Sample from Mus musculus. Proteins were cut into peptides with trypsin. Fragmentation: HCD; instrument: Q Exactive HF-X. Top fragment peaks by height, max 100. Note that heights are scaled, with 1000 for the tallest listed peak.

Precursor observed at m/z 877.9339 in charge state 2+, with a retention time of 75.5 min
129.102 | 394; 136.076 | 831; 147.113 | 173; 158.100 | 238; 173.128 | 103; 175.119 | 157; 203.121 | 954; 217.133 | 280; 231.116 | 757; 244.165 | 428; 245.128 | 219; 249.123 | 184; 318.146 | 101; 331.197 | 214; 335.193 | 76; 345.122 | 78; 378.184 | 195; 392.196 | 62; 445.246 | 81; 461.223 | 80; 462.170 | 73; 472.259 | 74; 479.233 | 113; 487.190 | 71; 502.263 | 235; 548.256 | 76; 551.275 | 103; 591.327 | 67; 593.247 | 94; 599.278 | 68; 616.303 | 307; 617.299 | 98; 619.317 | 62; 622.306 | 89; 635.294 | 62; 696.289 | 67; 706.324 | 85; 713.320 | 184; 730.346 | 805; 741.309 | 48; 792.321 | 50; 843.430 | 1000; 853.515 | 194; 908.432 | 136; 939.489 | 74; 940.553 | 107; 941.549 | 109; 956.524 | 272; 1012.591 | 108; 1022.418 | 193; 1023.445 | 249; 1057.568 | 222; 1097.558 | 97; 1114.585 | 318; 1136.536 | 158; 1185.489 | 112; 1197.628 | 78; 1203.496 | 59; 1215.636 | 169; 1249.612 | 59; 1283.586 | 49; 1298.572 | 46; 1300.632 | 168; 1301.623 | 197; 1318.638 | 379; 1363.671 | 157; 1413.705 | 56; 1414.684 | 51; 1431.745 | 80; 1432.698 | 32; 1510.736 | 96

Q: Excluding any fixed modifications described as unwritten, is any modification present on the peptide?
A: Modifications to report: none.

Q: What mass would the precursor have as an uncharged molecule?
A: Mass (neutral) 1753.853 Da, computed as (m/z − 1.00728) × 2.

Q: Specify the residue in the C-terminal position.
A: That is lysine (K).

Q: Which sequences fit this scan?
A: FPFGGLLDSAQASETSK (confident, 99%)

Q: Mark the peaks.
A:
y1-H2O: 129.102
y1: 147.113
a2: 217.133
b2: 245.128
y3: 335.193
b3: 392.196
y5: 551.275
a6: 591.327
y12-H2O(2+): 616.303
b6: 619.317
y6: 622.306
y9: 908.432
y10: 1023.445
y11: 1136.536
y12: 1249.612
y14: 1363.671
y15: 1510.736